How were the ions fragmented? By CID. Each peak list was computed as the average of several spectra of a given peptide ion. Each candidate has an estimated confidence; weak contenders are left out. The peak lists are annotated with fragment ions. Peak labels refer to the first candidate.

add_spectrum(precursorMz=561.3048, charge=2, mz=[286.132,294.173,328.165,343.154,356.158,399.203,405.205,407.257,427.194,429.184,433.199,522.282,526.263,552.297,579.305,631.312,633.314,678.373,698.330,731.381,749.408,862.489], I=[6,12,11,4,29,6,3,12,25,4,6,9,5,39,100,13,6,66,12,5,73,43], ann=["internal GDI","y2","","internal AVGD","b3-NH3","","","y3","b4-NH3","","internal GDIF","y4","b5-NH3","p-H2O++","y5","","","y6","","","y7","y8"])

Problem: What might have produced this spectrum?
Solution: {"QMLAVGDIFK": "very high"}

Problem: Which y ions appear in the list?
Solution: y2, y3, y4, y5, y6, y7 and y8.

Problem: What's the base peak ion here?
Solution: Identity of m/z 579.305: y5 - the last 5 residues (GDIFK), charge 1+.

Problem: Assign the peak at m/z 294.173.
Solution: m/z 294.173 = y2; the last 2 residues (FK), charge 1+.